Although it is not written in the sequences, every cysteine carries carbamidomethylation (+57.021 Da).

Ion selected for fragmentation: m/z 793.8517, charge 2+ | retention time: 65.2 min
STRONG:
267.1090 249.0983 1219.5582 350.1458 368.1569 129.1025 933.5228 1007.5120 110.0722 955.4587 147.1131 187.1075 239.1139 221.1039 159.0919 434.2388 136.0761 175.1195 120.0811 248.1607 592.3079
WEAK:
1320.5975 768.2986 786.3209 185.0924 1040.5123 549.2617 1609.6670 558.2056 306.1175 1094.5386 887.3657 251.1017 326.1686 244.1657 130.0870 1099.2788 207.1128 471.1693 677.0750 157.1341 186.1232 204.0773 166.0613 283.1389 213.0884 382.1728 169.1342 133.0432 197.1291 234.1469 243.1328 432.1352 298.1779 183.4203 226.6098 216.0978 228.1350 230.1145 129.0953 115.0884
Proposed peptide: EHTPDEESIDWTK - 99%
Calculated mass: 1585.6896 Da | Intensity explained: 58% | Protein's organism: Homo sapiens | Observed mass: 1585.689 Da
Interpreted peaks: {"147.1131": "y1", "248.1607": "y2", "434.2388": "y3", "549.2617": "y4", "1219.5582": "y10", "1320.5975": "y11", "267.1090": "b2", "368.1569": "b3", "129.1025": "y1-18", "130.0870": "y1-17", "249.0983": "b2-18", "350.1458": "b3-18", "239.1139": "a2", "185.0924": "int. PD-28", "213.0884": "int. PD", "471.1693": "int. PDEE", "558.2056": "int. PDEES", "110.0722": "imm(H)", "159.0919": "imm(W)"}

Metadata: Sample organism: Homo sapiens. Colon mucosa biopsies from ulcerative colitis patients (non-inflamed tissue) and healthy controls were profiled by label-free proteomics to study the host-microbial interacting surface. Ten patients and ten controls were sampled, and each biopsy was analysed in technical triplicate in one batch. Sample details: material: colon mucosa biopsy (sigmoid); clinical group: ulcerative colitis (non-inflamed tissue); method: nanoLC C18, Q Exactive Plus, positive DDA, label-free. Spectra were acquired by HCD fragmentation.